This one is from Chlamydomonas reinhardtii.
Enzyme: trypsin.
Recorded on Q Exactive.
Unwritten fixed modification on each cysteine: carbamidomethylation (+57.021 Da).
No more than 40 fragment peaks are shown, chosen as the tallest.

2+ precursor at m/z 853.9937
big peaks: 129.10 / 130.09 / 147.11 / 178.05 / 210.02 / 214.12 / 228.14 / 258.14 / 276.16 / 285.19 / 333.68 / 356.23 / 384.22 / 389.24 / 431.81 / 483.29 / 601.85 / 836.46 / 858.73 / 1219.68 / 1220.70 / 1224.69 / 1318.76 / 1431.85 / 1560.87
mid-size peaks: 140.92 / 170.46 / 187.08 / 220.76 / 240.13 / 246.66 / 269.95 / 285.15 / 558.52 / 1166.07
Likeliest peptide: GVGVAVPRPSVAEVLEK (90%)
Calculated monoisotopic mass: 1705.9727 Da
Bonds covered: 7 of 16
Protein: Small ribosomal subunit protein bS18c (CHLRE_09g388282v5, A0A2K3DDW6)
Residues: 228-244
Protein's organism: Chlamydomonas reinhardtii
Observed mass: 1705.973 Da
Stretches of unproven order: G1-G3, V4-A5, P7-E13
Peak labels: 147.11 is y1; 276.16 is y2; 389.24 is y3; 1224.69 is y11; 214.12 is b3; 384.22 is b5; 483.29 is b6; 1219.68 is b13; 1318.76 is b14; 1431.85 is b15; 1560.87 is b16; 130.09 is y1-NH3; 258.14 is y2-H2O; 129.10 is a2; 356.23 is a5; 228.14 is int GVA